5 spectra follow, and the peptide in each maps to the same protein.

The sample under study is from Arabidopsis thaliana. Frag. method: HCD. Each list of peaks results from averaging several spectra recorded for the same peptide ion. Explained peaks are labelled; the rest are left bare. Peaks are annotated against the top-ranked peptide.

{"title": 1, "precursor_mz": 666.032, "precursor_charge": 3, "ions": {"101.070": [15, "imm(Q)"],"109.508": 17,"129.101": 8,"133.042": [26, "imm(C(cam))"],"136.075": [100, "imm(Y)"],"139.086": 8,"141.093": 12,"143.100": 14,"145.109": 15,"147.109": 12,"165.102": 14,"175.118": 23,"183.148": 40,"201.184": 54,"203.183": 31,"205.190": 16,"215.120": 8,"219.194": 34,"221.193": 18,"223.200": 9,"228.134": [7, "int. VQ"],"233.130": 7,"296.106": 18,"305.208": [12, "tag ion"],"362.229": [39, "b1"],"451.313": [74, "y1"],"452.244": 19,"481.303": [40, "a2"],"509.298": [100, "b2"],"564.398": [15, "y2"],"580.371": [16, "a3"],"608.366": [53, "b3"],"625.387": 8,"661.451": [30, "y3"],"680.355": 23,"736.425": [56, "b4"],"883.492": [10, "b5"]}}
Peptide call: [+304.2054]-GFVQFC[+57.0215]YEPIK[+304.2054] - confident, 99%

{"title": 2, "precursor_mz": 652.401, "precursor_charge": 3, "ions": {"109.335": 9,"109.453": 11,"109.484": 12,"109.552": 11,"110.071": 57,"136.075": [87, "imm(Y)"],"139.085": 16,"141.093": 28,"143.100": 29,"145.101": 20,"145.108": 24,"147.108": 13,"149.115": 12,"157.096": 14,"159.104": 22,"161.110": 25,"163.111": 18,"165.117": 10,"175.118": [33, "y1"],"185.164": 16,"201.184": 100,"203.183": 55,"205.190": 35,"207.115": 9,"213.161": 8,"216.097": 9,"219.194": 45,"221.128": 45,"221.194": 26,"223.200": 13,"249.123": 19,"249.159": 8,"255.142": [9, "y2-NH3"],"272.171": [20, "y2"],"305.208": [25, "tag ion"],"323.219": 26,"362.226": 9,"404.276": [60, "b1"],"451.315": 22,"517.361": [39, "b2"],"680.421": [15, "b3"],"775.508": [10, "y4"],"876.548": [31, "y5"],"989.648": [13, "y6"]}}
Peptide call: [+304.2054]-VIYASQITAK[+304.2054]PR - confident, 99%

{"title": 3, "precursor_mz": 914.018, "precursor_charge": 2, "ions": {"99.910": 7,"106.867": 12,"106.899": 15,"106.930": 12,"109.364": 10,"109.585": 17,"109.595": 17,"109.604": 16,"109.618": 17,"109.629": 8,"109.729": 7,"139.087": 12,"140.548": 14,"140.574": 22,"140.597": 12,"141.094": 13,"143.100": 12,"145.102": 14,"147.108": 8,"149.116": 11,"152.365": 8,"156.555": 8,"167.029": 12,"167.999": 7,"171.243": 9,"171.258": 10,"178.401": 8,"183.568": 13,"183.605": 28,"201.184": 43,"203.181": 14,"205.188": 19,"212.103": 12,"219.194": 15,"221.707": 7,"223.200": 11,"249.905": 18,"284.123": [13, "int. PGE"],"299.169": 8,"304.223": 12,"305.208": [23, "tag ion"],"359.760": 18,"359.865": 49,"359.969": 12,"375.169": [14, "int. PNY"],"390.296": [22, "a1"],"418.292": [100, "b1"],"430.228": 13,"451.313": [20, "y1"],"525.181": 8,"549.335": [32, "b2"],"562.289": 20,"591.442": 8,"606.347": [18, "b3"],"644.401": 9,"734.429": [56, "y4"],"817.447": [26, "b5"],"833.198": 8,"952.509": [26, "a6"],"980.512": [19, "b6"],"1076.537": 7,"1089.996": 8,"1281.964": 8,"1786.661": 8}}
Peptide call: [+304.2054]-IMGPNYIPGEK[+304.2054] - confident, 99%

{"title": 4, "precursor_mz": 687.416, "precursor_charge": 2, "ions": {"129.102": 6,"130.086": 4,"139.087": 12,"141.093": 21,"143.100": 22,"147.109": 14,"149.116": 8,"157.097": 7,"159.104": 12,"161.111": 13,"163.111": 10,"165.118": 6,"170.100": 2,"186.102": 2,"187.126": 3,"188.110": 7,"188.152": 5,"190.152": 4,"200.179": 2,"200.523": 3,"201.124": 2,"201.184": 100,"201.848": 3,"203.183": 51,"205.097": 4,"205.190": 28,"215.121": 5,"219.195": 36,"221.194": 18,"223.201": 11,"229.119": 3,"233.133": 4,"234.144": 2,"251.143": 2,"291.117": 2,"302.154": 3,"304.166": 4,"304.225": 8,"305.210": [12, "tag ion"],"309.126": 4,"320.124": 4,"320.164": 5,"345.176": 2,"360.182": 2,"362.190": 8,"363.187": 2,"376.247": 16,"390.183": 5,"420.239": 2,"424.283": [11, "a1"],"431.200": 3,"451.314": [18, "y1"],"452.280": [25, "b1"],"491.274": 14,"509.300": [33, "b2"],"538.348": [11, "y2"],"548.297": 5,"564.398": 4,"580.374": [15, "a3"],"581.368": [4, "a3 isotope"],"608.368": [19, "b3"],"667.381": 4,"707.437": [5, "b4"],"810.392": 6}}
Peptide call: [+304.2054]-FGVVESK[+304.2054] - confident, 99%

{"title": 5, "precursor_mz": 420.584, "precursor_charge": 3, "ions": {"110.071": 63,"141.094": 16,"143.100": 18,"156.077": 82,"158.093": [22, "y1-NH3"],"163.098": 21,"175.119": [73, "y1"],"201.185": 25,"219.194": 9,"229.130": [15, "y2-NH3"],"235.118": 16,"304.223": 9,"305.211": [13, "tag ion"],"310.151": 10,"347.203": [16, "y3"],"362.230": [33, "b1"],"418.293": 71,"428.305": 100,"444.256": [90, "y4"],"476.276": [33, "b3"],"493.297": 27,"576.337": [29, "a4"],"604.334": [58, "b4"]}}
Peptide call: [+304.2054]-GGGQVIPTAR - confident, 99%

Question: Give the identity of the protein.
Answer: Elongation factor 2 (LOS1, Q9ASR1).

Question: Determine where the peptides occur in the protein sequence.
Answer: FGVVESK (233-239), GFVQFCYEPIK (270-280), IMGPNYIPGEK (411-421), GGGQVIPTAR (702-711), VIYASQITAKPR (713-724).

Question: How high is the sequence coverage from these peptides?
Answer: 51 of 843 residues, which is 6%.